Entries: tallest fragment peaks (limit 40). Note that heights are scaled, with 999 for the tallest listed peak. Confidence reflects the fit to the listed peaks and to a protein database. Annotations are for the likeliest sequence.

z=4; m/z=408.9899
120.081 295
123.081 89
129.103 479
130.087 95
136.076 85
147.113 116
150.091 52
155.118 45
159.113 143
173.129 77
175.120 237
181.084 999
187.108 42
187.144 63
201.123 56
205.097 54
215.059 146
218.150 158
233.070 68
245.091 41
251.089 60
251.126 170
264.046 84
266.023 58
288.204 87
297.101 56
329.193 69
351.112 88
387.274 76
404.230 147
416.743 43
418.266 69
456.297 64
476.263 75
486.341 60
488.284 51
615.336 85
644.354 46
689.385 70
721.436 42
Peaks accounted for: 147.113 y1 +K, 218.150 y2 +A, 159.113 y3++ +V, 418.266 y4 +T, 689.385 y7 +DGV, 404.230 b4, 129.103 y1-H2O, 130.087 y1-NH3, 201.123 y2-NH3, 120.081 imm(F)
ID: KFGAPTITKDGVTVAK [very likely, 90%]
Modifications: none; Molecular formula: C74H125N19O22; Theoretical neutral mass: 1631.9247 Da; Precursor error: +3.6 ppm; Intensity explained: 34%; Bond coverage: 6 of 15; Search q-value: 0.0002; Protein: Chaperonin GroEL (groEL, A0A0K2G9S5); Location: 42-57; Protein's organism: Nitrospira moscoviensis

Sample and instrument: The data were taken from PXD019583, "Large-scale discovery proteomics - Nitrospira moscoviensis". organism=Nitrospira moscoviensis. Conditions of this sample: strain: M-1; genome: NZ_CP011801.1; material: cells; medium: NOB mineral salts medium with nitrite; setting: membrane bioreactor, steady state; extract: membrane protein fraction (DDM solubilised). The proteins underwent trypsin digestion. Note that the instrument was Q Exactive.